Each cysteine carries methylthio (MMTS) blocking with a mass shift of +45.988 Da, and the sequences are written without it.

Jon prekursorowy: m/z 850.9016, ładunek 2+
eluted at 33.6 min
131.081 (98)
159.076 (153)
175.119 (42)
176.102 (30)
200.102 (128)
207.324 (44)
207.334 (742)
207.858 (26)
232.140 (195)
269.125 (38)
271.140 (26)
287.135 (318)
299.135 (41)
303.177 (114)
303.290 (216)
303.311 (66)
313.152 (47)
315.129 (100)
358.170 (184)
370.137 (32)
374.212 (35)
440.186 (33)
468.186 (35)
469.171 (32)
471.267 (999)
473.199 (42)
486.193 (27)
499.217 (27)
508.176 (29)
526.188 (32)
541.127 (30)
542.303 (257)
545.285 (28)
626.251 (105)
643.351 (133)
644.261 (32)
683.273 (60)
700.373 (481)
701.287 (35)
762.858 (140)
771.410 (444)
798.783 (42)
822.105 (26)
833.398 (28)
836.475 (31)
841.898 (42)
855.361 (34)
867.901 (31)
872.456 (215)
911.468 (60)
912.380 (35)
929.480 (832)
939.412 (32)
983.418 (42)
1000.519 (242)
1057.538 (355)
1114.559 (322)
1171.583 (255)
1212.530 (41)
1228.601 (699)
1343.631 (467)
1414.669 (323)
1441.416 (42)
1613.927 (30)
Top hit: SAQADGGGGAGTAGTAPAAGR, 99%
Theoretical neutral mass: 1699.7874 Da | Explained intensity: 82% | Protein: Forkhead box protein P4 (Foxp4, Q9DBY0) | Position in protein: 24-44 | Cleavage: one end was not made by the enzyme | Stretches of unproven order: S1-A2
Assigned peaks: 471.27 y5, 929.48 y11, 1228.60 y16, 700.37 y8, 1343.63 y17, 771.41 y9, 1057.54 y13, 1414.67 y18, 1114.56 y14, 287.14 b3, 542.30 y6, 1171.58 y15, 1000.52 y12, 872.46 y10, 232.14 y2, 358.17 b4, 159.08 b2, 762.86 y19-H2O++, 643.35 y7, 200.10 internal AQ, 303.18 y3, 626.25 b8-H2O, 315.13 internal QAD, 131.08 a2, 683.27 b9-H2O, 911.47 y11-H2O, 473.20 b5, 175.12 y1, 841.90 prec-H2O++, 983.42 b13-H2O, 1212.53 b16-H2O, 269.13 b3-H2O, 912.38 b12-H2O, 374.21 y4, 701.29 b9, 644.26 b8, 271.14 internal AQA

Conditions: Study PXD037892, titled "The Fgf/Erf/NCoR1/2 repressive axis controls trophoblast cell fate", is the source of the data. This one is from Mus musculus. The study asks how Fgf/Erk signalling inhibition in mouse trophoblast stem cells turns the repressor Erf into a partner of the NCoR1/2 co-repressor complex to drive differentiation. Flag-tagged Erf or Tbl1x was pulled down from nuclear extracts of PD0325901-treated cells and interactors were identified by mass spectrometry. These two runs are Tbl1x-3xFlag pull-downs after PD treatment. Sample conditions: strain: TSGFP trophoblast stem cell line; material: trophoblast stem cells; genotype: Tbl1x-3xFlag overexpression; treatment: PD0325901; dose: 3 µM; extract: anti-FLAG co-immunoprecipitation of nuclear extract, on-bead digest; method: Q Exactive HF. For digestion, trypsin was used. How were the ions fragmented? By HCD.